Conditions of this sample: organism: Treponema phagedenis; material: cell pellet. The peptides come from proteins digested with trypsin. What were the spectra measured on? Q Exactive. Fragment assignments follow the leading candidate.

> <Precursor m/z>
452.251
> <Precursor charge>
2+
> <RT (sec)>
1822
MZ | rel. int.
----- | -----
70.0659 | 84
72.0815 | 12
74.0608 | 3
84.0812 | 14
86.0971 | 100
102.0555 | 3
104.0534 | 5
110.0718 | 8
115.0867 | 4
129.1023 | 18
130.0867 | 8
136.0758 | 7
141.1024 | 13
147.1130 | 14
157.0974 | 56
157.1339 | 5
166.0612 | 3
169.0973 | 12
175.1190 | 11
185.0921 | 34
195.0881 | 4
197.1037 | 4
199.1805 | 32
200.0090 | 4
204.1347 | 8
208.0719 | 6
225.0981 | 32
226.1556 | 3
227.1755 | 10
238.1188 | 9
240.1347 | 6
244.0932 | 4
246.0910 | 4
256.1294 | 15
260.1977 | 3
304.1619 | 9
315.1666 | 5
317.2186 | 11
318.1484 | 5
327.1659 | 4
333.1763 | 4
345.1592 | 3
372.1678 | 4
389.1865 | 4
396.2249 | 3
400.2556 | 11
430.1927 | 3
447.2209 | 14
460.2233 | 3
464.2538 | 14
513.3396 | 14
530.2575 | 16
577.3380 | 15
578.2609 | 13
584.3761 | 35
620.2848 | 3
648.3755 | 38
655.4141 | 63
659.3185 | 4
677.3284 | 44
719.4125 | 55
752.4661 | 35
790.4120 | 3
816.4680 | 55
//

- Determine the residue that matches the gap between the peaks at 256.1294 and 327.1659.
  The gap amounts to 71.0365; the matching residue is alanine (A) at residue mass 71.0371.

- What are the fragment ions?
  147.1130  y1
260.1977  y2
317.2186  y3
464.2538  y4
577.3380  y5
648.3755  y6
719.4125  y7
816.4680  y8
185.0921  b2
256.1294  b3
327.1659  b4
129.1023  y1-H2O
130.0867  y1-NH3
400.2556  y4-CH4SO
513.3396  y5-CH4SO
584.3761  y6-CH4SO
655.4141  y7-CH4SO
752.4661  y8-CH4SO
238.1188  b3-H2O
157.0974  a2
141.1024  internal-PA-CO
169.0973  internal-PA
240.1347  internal-PAA
318.1484  internal-IM[Oxidation]G
389.1865  internal-AIM[Oxidation]G
70.0659  immonium P
84.0812  immonium K-NH3
86.0971  immonium L/I
104.0534  immonium M

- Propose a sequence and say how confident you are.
  SPAAIM[Oxidation]GLK (99%)

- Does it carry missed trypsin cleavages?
  None.

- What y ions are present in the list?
  y1, y2, y3, y4, y5, y6, y7 and y8.

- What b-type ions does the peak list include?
  b2, b3 and b4.